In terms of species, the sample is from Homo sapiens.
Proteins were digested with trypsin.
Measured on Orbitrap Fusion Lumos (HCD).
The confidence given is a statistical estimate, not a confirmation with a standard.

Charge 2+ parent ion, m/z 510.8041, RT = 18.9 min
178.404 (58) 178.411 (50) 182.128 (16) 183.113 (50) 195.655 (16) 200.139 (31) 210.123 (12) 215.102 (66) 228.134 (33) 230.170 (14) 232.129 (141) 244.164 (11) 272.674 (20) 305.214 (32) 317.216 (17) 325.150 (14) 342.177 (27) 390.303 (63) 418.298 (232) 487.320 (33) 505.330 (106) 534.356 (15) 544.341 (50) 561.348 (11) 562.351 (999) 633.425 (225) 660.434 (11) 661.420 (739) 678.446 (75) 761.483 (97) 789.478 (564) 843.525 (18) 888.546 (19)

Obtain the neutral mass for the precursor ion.
In daltons, 1019.594, from (m/z − 1.00728) × 2.

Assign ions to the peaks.
  232.13 y2 +VN
  418.30 b1 +(tmtpro)-I
  505.33 b2 +S
  562.35 b3 +G
  661.42 b4 +V
  789.48 b5 +Q
  888.55 b6 +V
  215.10 y2-NH3
  342.18 y3-H2O
  487.32 b2-H2O
  544.34 b3-H2O
  390.30 a1
  534.36 a3
  633.43 a4
  761.48 a5
  200.14 internal VQ-CO
  228.13 internal VQ
  305.21 tag ion

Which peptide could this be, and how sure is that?
(tmtpro)-ISGVQVN (prob. 0.99)

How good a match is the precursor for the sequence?
The calculated m/z equals 510.8041; accordingly, the error equals 0.0 ppm.